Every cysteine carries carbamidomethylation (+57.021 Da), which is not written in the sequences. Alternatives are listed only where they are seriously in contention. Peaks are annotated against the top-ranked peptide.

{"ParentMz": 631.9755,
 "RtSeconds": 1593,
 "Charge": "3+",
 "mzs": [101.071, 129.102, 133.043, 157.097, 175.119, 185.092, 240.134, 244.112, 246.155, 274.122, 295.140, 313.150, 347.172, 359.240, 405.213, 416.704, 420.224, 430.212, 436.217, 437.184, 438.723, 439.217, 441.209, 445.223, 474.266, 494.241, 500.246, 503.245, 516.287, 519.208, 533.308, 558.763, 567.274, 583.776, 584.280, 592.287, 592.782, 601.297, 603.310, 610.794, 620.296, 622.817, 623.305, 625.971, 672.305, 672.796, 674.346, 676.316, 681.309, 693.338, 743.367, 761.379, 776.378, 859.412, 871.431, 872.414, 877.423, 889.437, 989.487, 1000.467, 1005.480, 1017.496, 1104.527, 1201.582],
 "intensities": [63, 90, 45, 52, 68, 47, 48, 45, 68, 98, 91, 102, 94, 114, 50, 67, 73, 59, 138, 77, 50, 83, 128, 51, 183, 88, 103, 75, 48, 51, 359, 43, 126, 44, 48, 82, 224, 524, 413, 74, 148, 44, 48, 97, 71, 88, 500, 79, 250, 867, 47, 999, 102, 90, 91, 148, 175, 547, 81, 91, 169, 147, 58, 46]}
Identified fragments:
mz,ion
175.119,y1
246.155,y2
359.240,y3
474.266,y4
603.310,y5
674.346,y6
761.379,y7
889.437,y8
445.223,y8 2+
1017.496,y9
1104.527,y10
1201.582,y11
601.297,y11 2+
681.309,y12 2+
420.224,b3
533.308,b4
693.338,b5
347.172,b5 2+
877.423,b7
439.217,b7 2+
1005.480,b8
503.245,b8 2+
567.274,b9 2+
610.794,b10 2+
743.367,y7-H2O
871.431,y8-H2O
872.414,y8-NH3
436.217,y8-H2O 2+
1000.467,y9-NH3
500.246,y9-H2O 2+
592.287,y11-H2O 2+
592.782,y11-NH3 2+
672.305,y12-H2O 2+
672.796,y12-NH3 2+
240.134,b2-NH3
516.287,b4-NH3
676.316,b5-NH3
859.412,b7-H2O
430.212,b7-H2O 2+
494.241,b8-H2O 2+
558.763,b9-NH3 2+
625.971,p-H2O 3+
157.097,PS-CO internal
185.092,PS internal
274.122,LC internal
295.140,PSQ-H2O internal
313.150,PSQ internal
405.213,QYL internal
437.184,YLC internal
441.209,PSQQ internal
101.071,imm Q
133.043,imm C(cam)
Interpretation: KQYLCPSQQSAEDLAR
Conf.: very high, 99%
Alternatives: -
Formula: C79H128N24O28S | Precursor mass error: -0.2 ppm | Share of listed intensity explained: 91% | Measured neutral mass: 1892.905 Da

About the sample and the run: Sample conditions: run type: standard. MS/MS fragmentation: HCD. Material: synthetic peptides.